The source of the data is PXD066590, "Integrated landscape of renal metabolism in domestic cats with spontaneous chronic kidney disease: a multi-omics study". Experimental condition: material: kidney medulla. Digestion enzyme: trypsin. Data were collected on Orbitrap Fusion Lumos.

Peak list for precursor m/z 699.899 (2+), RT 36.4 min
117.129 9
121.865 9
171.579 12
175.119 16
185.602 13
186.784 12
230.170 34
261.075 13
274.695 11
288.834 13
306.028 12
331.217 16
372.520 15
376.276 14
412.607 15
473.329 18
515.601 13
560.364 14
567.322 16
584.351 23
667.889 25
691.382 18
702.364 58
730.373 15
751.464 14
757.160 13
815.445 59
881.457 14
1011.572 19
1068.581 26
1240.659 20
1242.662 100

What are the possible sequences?
[+229.1629]-TNQEIPVNVR, very high, 99%

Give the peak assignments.
175.119 -> y1 | 584.351 -> y5 | 1068.581 -> y9 | 331.217 -> b1 | 702.364 -> b4 | 815.445 -> b5 | 1011.572 -> b7 | 567.322 -> y5-NH3 | 691.382 -> precursor-NH3^2+ | 230.170 -> tag ion